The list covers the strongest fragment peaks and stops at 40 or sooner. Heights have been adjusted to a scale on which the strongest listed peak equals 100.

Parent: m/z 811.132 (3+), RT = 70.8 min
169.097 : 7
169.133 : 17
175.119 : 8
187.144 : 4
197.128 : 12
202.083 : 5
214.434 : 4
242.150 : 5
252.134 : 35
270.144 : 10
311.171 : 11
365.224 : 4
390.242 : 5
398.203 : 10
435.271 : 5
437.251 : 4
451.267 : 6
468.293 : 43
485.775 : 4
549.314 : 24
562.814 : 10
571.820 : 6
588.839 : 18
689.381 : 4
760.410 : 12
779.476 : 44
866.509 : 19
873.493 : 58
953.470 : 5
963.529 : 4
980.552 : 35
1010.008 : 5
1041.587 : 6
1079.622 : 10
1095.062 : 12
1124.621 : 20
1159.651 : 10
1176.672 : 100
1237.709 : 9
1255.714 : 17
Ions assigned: 175.12 is y1, 468.29 is y4, 779.48 is y7, 390.24 is y7²⁺, 866.51 is y8, 980.55 is y9, 1079.62 is y10, 1176.67 is y11, 588.84 is y11²⁺, 1159.65 is y22²⁺, 435.27 is b4, 549.31 is b5, 760.41 is b7, 873.49 is b8, 437.25 is b8²⁺, 485.78 is b9²⁺, 1041.59 is b10, 571.82 is b11²⁺, 1255.71 is b12, 451.27 is y4-NH3, 963.53 is y9-NH3, 1124.62 is b11-H2O, 562.81 is b11-H2O²⁺, 1237.71 is b12-H2O, 169.10 is internal-PA, 169.13 is internal-PV-CO, 197.13 is internal-PV, 202.08 is internal-NS, 252.13 is internal-PAT-H2O, 270.14 is internal-PAT, 311.17 is internal-PVN, 398.20 is internal-PVNS
ID: LAIHNPNLPATLPVNSPTLPPVR
Probability: 0.99
Other possibilities: nothing close
Modifications: none | Chemical formula: C111H183N31O30 | Share of listed intensity explained: 93% | Bonds covered: 15 of 22 | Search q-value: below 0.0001 | Source protein: Krueppel-like factor 5 (Klf5, Q9Z0Z7) | Taxon: Mus musculus | Residues whose order the peaks leave open: A2-H4, P6-N7, P17-L19, P20-V22

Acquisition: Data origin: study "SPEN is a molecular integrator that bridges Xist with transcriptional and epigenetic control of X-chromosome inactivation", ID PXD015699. Species sampled: Mus musculus. Sample details: material: nuclear extract; extract: GFP-trap immunoprecipitate. Digestion protease: trypsin. The spectra come from Q Exactive HF-X, and fragmentation was by HCD.